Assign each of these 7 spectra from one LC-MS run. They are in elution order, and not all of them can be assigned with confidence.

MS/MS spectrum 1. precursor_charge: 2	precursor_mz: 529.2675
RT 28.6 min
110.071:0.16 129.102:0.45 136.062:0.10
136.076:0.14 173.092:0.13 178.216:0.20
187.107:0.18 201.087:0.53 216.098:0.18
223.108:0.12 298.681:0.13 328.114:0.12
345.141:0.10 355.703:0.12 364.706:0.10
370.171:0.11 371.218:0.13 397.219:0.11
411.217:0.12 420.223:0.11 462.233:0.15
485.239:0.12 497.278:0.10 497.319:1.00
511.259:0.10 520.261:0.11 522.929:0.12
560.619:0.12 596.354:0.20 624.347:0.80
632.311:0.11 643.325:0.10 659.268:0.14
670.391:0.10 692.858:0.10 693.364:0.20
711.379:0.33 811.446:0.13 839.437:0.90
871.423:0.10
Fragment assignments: 511.259: b5; 624.347: b6; 711.379: b7; 839.437: b8; 420.223: b8++; 201.087: y2-H2O; 871.423: y8-H2O; 485.239: y9-NH3++; 693.364: b7-H2O; 411.217: b8-H2O++; 596.354: a6; 811.446: a8; 520.261: prec-H2O++; 216.098: int(SQ); 345.141: int(SQE)
Best candidate: APREGISQEA (85%)
Elemental formula: C43H72N14O17
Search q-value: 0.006
Species: Homo sapiens
Stretches of unproven order: A1-G5, E9-A10

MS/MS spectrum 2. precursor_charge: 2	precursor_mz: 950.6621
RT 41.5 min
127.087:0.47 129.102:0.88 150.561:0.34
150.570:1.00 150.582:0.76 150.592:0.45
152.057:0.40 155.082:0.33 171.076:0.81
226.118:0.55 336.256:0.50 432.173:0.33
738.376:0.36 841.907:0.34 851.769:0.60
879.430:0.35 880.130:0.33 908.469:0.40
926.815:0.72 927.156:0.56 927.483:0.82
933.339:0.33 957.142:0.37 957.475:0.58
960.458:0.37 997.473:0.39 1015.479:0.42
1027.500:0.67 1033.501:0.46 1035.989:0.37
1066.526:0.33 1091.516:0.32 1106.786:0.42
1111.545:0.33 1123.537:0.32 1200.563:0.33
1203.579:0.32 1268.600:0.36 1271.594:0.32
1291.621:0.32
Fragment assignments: no ion series assigned
Best candidate: unknown

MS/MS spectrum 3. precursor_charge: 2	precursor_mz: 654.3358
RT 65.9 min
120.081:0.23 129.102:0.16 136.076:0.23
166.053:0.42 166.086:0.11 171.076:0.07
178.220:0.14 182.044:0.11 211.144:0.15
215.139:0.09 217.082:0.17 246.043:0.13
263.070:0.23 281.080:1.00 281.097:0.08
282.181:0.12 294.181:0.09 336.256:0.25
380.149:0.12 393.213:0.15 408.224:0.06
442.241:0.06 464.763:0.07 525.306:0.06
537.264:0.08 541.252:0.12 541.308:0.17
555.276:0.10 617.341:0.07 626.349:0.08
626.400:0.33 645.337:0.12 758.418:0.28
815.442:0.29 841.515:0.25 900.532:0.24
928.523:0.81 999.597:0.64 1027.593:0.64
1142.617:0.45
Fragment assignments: 166.053: y1; 281.080: y2; 380.149: y3; 645.337: b5; 758.418: b6; 815.442: b7; 408.224: b7++; 928.523: b8; 464.763: b8++; 1027.593: b9; 1142.617: b10; 217.082: y2-CH4SO; 263.070: y2-H2O; 617.341: a5; 900.532: a8; 999.597: a9; 136.076: Imm-Y
Best candidate: YPREVLGLVDM(ox) (95%)
Elemental formula: C58H94N14O18S
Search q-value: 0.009
Species: Homo sapiens
Stretches of unproven order: Y1-V5

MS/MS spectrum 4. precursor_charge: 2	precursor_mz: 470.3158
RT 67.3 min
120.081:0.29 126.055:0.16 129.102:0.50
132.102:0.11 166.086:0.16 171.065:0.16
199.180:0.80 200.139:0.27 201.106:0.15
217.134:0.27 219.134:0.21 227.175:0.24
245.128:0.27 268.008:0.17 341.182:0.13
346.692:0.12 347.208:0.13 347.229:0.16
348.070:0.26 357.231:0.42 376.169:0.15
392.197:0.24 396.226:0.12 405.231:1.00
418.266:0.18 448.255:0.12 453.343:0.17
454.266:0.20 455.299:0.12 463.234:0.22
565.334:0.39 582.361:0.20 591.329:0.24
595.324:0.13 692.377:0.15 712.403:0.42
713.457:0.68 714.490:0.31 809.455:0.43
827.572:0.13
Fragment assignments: 219.134: y2; 347.229: y3; 713.457: y7; 357.231: y7++; 227.175: b2; 199.180: a2
Best candidate: LLPGVIKTV (35%)
Probable co-eluting peptide: MPFFAKTV, charge 2, m/z 470.75; its peaks: 376.169: b3; 418.266: y4; 565.334: y5; 712.403: y6; 809.455: y7

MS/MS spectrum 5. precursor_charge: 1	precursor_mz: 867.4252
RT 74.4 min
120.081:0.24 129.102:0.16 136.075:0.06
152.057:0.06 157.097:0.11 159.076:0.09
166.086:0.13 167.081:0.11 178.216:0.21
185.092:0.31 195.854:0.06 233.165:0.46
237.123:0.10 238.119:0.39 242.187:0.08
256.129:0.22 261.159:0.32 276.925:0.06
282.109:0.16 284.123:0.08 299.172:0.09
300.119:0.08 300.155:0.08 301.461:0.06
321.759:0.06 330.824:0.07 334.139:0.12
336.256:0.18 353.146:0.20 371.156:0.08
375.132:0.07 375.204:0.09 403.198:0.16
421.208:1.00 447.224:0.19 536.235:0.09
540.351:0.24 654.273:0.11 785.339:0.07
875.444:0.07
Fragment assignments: 166.086: y1; 237.123: y2; 421.208: y4; 536.235: y5; 261.159: b2; 447.224: b4; 403.198: y4-H2O; 233.165: a2; 157.097: int(PS-CO); 159.076: int(SA); 167.081: int(PS-H2O); 185.092: int(PS); 238.119: int(PSA-H2O); 256.129: int(PSA); 282.109: int(DPS-H2O); 284.123: int(ADP); 300.119: int(DPS); 300.155: int(LAD); 371.156: int(ADPS); 120.081: Imm-F
Best candidate: FLADPSAF (90%)
Elemental formula: C42H58N8O12
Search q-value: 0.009
Stretches of unproven order: F1-L2, P5-S6

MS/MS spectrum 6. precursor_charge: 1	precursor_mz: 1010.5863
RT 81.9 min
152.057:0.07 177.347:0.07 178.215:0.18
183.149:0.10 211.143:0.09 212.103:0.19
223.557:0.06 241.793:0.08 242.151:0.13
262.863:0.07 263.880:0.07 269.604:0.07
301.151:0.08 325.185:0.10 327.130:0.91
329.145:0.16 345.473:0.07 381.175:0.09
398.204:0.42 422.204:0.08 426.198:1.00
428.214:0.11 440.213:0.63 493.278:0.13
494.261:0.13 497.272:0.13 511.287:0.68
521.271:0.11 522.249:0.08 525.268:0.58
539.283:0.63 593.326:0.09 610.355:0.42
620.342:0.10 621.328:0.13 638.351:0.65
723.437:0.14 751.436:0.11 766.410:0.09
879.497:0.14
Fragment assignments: 211.143: b2; 325.185: b3; 440.213: b4; 539.283: b5; 638.351: b6; 751.436: b7; 879.497: b8; 242.151: y2-H2O; 422.204: b4-H2O; 521.271: b5-H2O; 522.249: b5-NH3; 620.342: b6-H2O; 621.328: b6-NH3; 183.149: a2; 511.287: a5; 610.355: a6; 723.437: a7; 327.130: int(PND); 329.145: int(NDV); 426.198: int(PNDV); 428.214: int(NDVV); 525.268: int(PNDVV)
Best candidate: LPNDVVLQI (95%)
Elemental formula: C46H79N11O14
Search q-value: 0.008
Species: Homo sapiens
Stretches of unproven order: L1-P2

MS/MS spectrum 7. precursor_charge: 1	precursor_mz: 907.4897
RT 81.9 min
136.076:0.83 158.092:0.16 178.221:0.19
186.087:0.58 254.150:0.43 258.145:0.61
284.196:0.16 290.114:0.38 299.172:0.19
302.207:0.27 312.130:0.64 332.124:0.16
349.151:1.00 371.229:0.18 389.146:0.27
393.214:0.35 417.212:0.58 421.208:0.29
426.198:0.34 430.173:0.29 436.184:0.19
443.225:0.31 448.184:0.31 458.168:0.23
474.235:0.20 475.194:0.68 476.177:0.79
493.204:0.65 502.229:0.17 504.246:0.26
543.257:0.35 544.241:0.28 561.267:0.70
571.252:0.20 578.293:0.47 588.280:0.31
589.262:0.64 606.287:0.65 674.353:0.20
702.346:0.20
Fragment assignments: 302.207: y3; 186.087: b2; 349.151: b3; 436.184: b4; 493.204: b5; 606.287: b6; 284.196: y3-H2O; 475.194: b5-H2O; 476.177: b5-NH3; 588.280: b6-H2O; 589.262: b6-NH3; 702.346: b7-NH3; 158.092: a2; 578.293: a6; 258.145: int(SGI); 371.229: int(SGIL); 421.208: int(YSGI); 136.076: Imm-Y
Best candidate: NAYSGILGI (95%)
Elemental formula: C41H66N10O13
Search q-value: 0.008
Species: Homo sapiens
Stretches of unproven order: N1-A2, L7-I9

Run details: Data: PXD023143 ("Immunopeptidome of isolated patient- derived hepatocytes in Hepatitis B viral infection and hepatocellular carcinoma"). Organism of origin: Homo sapiens. Sample conditions: extract: HLA-I bound peptides (immunoprecipitation). Keep in mind that nobody digested this sample with a protease before measuring it. MS instrument: Orbitrap Fusion Lumos | fragmentation: HCD.